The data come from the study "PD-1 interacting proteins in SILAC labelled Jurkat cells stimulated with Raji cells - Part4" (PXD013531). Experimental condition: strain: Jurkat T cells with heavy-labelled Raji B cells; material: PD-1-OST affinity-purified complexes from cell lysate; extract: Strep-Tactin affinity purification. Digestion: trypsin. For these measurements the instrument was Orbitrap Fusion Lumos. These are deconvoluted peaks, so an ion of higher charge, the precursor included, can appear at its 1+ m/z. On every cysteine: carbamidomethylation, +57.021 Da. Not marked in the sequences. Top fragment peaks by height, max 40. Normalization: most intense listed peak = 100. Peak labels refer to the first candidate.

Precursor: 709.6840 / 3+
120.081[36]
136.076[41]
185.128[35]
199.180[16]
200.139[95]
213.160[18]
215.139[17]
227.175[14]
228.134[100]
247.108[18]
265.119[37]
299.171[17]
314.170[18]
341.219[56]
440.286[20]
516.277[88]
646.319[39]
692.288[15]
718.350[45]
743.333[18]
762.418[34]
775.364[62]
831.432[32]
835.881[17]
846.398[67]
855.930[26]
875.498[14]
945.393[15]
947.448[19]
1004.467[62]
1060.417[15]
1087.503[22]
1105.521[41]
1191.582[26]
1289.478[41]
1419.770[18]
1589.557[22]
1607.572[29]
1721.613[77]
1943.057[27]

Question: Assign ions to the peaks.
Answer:
y1 +R(+10): 185.13
y2 +N: 299.17
y5 +EFA: 646.32
y6 +E: 775.36
y7 +A: 846.40
y8 +T: 947.45
y9 +G: 1004.47
y10 +T: 1105.52
b2 +NI: 228.13
b3 +I: 341.22
b4 +V: 440.29
y10-H2O: 1087.50
y15-NH3 2+: 835.88
a2: 200.14
int(II-CO): 199.18
int(IV): 213.16
int(II): 227.18
immonium F: 120.08
immonium Y: 136.08

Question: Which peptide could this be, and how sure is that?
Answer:
  NIIVFYGSQTGTAEEFANR(+10) | firm

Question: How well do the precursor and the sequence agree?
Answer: Error in ppm: -0.3 (calculated m/z 709.6842).

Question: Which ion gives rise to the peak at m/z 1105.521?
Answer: m/z 1105.521 is y10: the last 10 residues (TGTAEEFANR), charge 1+.

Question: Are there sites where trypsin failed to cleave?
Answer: It has none.